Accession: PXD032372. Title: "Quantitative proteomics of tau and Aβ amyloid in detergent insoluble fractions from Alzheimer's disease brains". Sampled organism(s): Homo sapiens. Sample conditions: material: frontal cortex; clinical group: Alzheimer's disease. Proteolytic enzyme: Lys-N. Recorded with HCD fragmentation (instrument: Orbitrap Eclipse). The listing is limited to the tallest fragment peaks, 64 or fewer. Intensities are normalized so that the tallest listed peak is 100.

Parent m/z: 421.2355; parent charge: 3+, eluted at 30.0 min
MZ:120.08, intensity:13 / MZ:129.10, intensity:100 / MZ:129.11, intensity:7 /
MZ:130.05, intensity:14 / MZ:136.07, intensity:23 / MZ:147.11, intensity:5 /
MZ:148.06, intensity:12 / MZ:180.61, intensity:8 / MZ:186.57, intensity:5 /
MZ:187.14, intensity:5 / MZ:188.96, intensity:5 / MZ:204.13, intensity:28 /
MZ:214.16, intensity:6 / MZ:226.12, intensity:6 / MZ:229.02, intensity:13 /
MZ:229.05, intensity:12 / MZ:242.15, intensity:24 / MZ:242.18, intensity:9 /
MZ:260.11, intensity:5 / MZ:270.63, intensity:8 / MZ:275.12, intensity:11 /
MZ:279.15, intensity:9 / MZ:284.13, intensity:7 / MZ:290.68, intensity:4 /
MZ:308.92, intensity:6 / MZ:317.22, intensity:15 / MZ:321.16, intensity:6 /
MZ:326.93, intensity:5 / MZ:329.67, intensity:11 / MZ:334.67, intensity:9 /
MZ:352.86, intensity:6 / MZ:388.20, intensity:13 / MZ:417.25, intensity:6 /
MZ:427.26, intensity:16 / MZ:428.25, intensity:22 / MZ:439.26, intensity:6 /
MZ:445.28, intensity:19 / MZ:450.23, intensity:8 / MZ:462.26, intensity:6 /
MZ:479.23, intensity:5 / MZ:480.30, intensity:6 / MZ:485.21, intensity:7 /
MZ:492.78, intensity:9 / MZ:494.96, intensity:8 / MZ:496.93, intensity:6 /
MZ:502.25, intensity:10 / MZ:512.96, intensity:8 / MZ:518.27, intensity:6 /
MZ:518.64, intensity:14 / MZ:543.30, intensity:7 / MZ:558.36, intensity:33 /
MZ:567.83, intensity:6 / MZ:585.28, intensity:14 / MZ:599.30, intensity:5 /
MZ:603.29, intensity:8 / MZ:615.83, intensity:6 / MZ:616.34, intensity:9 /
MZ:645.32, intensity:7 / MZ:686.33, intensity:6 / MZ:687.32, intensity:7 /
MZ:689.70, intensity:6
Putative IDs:
  KC(cam)VNTTLQIKG | 0.99
Modified residues: carbamidomethylation on C2; Elemental formula: C53H96N16O17S; Precursor error: -1.1 ppm; Bonds covered: 7 of 10; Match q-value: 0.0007; From protein: Adenylyl cyclase-associated protein 1 (CAP1, Q01518); Location: 355-365; Measured neutral mass: 1260.685 Da; Residues whose order the peaks leave open: K1-V3, K10-G11
What each peak is:
MZ:120.08, intensity:13, ann:unknown / MZ:129.10, intensity:100, ann:unknown / MZ:129.11, intensity:7, ann:unknown /
MZ:130.05, intensity:14, ann:unknown / MZ:136.07, intensity:23, ann:unknown / MZ:147.11, intensity:5, ann:unknown /
MZ:148.06, intensity:12, ann:unknown / MZ:180.61, intensity:8, ann:unknown / MZ:186.57, intensity:5, ann:unknown /
MZ:187.14, intensity:5, ann:unknown / MZ:188.96, intensity:5, ann:unknown / MZ:204.13, intensity:28, ann:y2 /
MZ:214.16, intensity:6, ann:unknown / MZ:226.12, intensity:6, ann:unknown / MZ:229.02, intensity:13, ann:unknown /
MZ:229.05, intensity:12, ann:unknown / MZ:242.15, intensity:24, ann:unknown / MZ:242.18, intensity:9, ann:unknown /
MZ:260.11, intensity:5, ann:unknown / MZ:270.63, intensity:8, ann:unknown / MZ:275.12, intensity:11, ann:unknown /
MZ:279.15, intensity:9, ann:unknown / MZ:284.13, intensity:7, ann:unknown / MZ:290.68, intensity:4, ann:unknown /
MZ:308.92, intensity:6, ann:unknown / MZ:317.22, intensity:15, ann:y3 / MZ:321.16, intensity:6, ann:unknown /
MZ:326.93, intensity:5, ann:unknown / MZ:329.67, intensity:11, ann:unknown / MZ:334.67, intensity:9, ann:unknown /
MZ:352.86, intensity:6, ann:unknown / MZ:388.20, intensity:13, ann:b3 / MZ:417.25, intensity:6, ann:unknown /
MZ:427.26, intensity:16, ann:y4-H2O / MZ:428.25, intensity:22, ann:y4-NH3 / MZ:439.26, intensity:6, ann:unknown /
MZ:445.28, intensity:19, ann:y4 / MZ:450.23, intensity:8, ann:unknown / MZ:462.26, intensity:6, ann:unknown /
MZ:479.23, intensity:5, ann:unknown / MZ:480.30, intensity:6, ann:unknown / MZ:485.21, intensity:7, ann:b4-NH3 /
MZ:492.78, intensity:9, ann:unknown / MZ:494.96, intensity:8, ann:unknown / MZ:496.93, intensity:6, ann:unknown /
MZ:502.25, intensity:10, ann:b4 / MZ:512.96, intensity:8, ann:unknown / MZ:518.27, intensity:6, ann:unknown /
MZ:518.64, intensity:14, ann:unknown / MZ:543.30, intensity:7, ann:unknown / MZ:558.36, intensity:33, ann:y5 /
MZ:567.83, intensity:6, ann:unknown / MZ:585.28, intensity:14, ann:b5-H2O / MZ:599.30, intensity:5, ann:unknown /
MZ:603.29, intensity:8, ann:b5 / MZ:615.83, intensity:6, ann:unknown / MZ:616.34, intensity:9, ann:unknown /
MZ:645.32, intensity:7, ann:unknown / MZ:686.33, intensity:6, ann:b6-H2O / MZ:687.32, intensity:7, ann:b6-NH3 /
MZ:689.70, intensity:6, ann:unknown